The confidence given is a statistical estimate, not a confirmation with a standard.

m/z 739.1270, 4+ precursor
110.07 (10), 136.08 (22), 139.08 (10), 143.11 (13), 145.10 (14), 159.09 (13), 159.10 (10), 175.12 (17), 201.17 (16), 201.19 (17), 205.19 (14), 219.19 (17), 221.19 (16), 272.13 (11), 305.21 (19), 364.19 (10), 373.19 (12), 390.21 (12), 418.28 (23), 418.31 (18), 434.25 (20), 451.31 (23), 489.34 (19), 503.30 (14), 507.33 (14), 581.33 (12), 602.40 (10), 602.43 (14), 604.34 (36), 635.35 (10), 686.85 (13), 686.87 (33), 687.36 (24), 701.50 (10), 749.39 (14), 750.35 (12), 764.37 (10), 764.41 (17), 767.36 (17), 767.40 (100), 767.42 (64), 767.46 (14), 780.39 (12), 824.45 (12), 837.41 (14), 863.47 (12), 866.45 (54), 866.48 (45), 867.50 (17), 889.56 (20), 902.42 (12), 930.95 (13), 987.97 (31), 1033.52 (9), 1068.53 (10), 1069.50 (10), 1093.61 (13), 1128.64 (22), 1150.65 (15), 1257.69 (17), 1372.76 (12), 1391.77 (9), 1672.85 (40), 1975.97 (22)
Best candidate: [+304.2054]-EFK[+304.2054]DEDWNMGNIVYTLTNR 0.99
Modifications: an iTRAQ 8-plex tag on the N-terminus and an iTRAQ 8-plex tag on K3; Calculated monoisotopic mass: 2952.4901 Da; Precursor mass error: -3.8 ppm; Bond coverage: 14 of 18; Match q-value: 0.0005; Measured neutral mass: 2952.479 Da; Residues whose order the peaks leave open: K3-D4, W7-N8, M9-G10, T17-N18
What each peak is: y1 = 175.12; y3 = 390.21; y4 = 503.30; y5 = 604.34; y6 = 767.40; y7 = 866.48; y9 = 1093.61; b1 = 434.25; b2 = 581.33; b4 = 1128.64; b5 = 1257.69; b6^2 = 686.87; b8 = 1672.85; b10^2 = 930.95; b11^2 = 987.97; y3-NH3 = 373.19; y6-H2O = 749.39; int(VYT) = 364.19; int(FK[+304.2054]DE) = 824.45; immonium Y = 136.08; intact tag = 305.21

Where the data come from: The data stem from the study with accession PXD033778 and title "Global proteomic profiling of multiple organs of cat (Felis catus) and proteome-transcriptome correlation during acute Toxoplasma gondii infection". The sample derives from Felis catus. Sample conditions: time: 7 days post-infection. Protein cleavage by trypsin. Measured on TripleTOF 5600.